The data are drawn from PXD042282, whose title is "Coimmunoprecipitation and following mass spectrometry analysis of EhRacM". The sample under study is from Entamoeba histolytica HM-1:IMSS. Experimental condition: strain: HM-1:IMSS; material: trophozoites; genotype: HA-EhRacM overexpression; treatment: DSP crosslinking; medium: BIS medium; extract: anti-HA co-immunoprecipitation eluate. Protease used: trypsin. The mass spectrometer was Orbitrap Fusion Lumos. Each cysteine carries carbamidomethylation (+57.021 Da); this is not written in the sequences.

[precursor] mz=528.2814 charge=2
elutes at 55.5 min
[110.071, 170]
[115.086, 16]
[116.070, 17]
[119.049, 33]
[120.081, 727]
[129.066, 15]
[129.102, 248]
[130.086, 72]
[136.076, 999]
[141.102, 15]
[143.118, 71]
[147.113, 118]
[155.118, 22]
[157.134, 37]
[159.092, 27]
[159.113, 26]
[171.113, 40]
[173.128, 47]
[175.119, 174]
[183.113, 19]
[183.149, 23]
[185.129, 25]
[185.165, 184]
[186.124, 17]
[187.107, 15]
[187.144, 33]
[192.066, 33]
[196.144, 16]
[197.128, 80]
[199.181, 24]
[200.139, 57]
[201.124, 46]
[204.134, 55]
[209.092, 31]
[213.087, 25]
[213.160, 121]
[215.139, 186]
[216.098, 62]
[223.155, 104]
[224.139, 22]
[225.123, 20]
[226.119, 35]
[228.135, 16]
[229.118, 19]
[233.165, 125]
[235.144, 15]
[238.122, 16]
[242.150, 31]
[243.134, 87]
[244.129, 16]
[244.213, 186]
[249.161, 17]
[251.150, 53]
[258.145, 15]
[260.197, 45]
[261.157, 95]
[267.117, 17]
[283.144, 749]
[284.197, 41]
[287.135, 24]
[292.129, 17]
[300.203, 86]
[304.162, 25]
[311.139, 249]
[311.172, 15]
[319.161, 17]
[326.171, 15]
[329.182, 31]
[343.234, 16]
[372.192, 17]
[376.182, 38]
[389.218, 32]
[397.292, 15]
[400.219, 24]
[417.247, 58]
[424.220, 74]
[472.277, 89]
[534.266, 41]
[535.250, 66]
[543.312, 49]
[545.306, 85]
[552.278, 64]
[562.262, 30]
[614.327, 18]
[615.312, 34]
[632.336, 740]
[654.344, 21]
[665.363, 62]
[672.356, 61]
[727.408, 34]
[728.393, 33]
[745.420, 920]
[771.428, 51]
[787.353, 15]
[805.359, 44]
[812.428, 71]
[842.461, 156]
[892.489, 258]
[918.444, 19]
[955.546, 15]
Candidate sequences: {"YFISQIER": "very high"}
Modified residues: none | Error: +3.3 ppm | Bond coverage: 7 of 7 | Protein: Uncharacterized protein (EHI_030450, C4M457) | Protein positions: 769-776 | Organism: Entamoeba histolytica | Precursor neutral mass: 1054.548 Da | Order taken from the database: none
Fragment assignments: 120.081 -> imm F, 136.076 -> imm Y, 173.128 -> IS-CO internal, 175.119 -> y1+, 183.113 -> IS-H2O internal, 201.124 -> IS internal, 215.139 -> IE-CO internal, 216.098 -> SQ internal, 225.123 -> IE-H2O internal, 242.150 -> QI internal, 243.134 -> IE internal, 283.144 -> a2+, 287.135 -> y2-NH3+, 304.162 -> y2+, 311.139 -> b2+, 311.172 -> ISQ-H2O internal, 329.182 -> ISQ internal, 400.219 -> y3-NH3+, 417.247 -> y3+, 424.220 -> b3+, 545.306 -> y4+, 614.327 -> y5-H2O+, 615.312 -> y5-NH3+, 632.336 -> y5+, 727.408 -> y6-H2O+, 728.393 -> y6-NH3+, 745.420 -> y6+, 892.489 -> y7+